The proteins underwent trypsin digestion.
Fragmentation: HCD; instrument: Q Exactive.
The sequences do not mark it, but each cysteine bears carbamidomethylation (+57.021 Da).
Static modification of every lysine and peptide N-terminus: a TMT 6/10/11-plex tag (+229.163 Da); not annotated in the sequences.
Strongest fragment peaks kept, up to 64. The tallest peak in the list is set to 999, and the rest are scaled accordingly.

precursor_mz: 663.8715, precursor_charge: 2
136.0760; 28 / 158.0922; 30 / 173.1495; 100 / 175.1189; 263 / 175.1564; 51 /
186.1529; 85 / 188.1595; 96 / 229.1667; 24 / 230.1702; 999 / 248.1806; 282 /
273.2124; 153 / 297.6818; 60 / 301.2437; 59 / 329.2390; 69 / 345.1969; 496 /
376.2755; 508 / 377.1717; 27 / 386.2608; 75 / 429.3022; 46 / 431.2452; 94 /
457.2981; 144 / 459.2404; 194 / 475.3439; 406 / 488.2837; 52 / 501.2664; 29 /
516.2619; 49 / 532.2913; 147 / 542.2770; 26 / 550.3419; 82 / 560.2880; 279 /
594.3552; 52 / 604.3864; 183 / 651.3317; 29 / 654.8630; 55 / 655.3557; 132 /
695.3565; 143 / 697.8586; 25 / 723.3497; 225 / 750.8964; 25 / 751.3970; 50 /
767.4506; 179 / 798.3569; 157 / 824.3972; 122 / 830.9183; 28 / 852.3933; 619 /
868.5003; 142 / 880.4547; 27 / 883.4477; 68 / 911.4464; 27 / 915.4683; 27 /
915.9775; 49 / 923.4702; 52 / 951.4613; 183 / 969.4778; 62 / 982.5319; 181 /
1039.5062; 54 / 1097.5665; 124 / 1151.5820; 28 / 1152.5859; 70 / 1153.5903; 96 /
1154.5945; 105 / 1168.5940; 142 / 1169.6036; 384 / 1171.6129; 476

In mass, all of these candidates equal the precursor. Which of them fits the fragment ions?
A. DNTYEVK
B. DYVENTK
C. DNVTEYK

Option: A; peptide: DNTYEVK.

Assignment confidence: very strong, 99%
Peak labels: 136.0760 -> immonium Y, 230.1702 -> cleaved tag, 345.1969 -> b1, 376.2755 -> y1, 431.2452 -> a2, 459.2404 -> b2, 475.3439 -> y2, 532.2913 -> a3, 542.2770 -> b3-H2O, 560.2880 -> b3, 604.3864 -> y3, 654.8630 -> p-H2O^2, 655.3557 -> p-NH3^2, 695.3565 -> a4, 723.3497 -> b4, 767.4506 -> y4, 824.3972 -> a5, 852.3933 -> b5, 868.5003 -> y5, 923.4702 -> a6, 951.4613 -> b6, 982.5319 -> y6